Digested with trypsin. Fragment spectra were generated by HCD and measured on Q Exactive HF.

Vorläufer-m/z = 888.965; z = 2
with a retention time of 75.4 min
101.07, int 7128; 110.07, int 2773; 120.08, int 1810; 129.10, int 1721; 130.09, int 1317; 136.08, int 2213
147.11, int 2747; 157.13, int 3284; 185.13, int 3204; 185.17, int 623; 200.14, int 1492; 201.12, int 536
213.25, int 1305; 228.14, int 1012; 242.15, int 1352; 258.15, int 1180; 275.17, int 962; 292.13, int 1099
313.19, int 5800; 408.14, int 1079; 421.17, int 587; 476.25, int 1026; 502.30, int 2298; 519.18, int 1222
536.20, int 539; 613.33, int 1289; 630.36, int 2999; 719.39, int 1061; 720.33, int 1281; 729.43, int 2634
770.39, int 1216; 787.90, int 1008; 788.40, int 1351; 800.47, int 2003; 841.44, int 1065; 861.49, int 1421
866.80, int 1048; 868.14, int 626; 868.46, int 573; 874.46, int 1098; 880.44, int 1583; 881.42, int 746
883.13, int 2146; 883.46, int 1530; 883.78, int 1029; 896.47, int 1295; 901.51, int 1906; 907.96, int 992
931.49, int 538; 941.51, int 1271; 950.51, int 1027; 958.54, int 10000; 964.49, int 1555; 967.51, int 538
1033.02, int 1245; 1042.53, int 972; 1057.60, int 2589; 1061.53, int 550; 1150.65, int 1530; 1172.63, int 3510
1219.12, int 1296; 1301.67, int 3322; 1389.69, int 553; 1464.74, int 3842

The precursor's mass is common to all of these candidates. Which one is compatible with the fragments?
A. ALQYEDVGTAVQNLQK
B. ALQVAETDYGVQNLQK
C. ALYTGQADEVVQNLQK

A

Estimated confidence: almost certain, 99%
Assignments: 101.07 = Imm-Q; 129.10 = y1-H2O; 130.09 = y1-NH3; 136.08 = Imm-Y; 147.11 = y1; 157.13 = a2; 185.13 = b2; 200.14 = int(VQ-CO); 228.14 = int(VQ); 242.15 = int(LQ); 258.15 = y2-NH3; 275.17 = y2; 292.13 = int(QY); 313.19 = b3; 408.14 = int(YED); 421.17 = int(QYE); 476.25 = b4; 502.30 = y4; 536.20 = int(QYED); 613.33 = y5-NH3; 630.36 = y5; 720.33 = b6; 729.43 = y6; 787.90 = y14-H2O 2+; 788.40 = y14-H2O 2+ isotope; 800.47 = y7; 880.44 = parent-NH3 2+; 901.51 = y8; 941.51 = y9-NH3; 958.54 = y9; 1057.60 = y10; 1172.63 = y11; 1301.67 = y12; 1464.74 = y13